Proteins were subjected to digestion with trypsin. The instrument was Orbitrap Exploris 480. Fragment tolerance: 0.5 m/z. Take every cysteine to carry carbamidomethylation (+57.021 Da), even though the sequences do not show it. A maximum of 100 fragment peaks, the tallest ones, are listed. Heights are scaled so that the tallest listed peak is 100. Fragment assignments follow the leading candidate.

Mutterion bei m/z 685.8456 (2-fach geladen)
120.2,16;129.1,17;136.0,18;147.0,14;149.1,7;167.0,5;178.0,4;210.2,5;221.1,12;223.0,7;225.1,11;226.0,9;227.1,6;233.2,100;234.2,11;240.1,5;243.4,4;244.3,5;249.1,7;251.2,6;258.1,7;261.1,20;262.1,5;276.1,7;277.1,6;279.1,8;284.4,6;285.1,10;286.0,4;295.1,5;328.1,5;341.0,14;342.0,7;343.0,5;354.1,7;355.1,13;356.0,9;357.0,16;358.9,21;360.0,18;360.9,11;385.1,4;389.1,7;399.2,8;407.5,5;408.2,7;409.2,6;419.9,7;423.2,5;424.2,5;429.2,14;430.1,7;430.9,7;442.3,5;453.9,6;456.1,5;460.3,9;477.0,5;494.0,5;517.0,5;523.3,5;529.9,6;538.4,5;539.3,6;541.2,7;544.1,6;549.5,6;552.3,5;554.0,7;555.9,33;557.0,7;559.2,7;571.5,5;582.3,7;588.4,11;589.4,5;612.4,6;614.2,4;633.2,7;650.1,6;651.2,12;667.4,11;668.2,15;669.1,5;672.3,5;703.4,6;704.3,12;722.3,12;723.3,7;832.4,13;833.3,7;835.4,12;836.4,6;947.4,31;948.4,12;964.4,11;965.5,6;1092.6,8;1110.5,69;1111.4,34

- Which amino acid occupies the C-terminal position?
  K, lysine.

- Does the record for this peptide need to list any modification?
  No reportable modification.

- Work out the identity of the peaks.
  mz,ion
147.0,y_1 +K
276.1,y_2 +E
389.1,y_3 +L
460.3,y_4 +A
588.4,y_5 +K
703.4,y_6 +D
832.4,y_7 +E
947.4,y_8 +D
1110.5,y_9 +Y
555.9,y_9^2+
261.1,b_2 +FI
424.2,b_3 +Y
539.3,b_4 +D
668.2,b_5 +E
129.1,y_1-H2O
258.1,y_2-H2O
442.3,y_4-H2O
964.4,b_8-H2O
233.2,a_2
136.0,imm Y
589.4,y_5 isotope
669.1,b_5 isotope
833.3,y_7 isotope
948.4,y_8 isotope
1111.4,y_9 isotope

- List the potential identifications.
  FIYDEDKALEK
Confidence: 0.99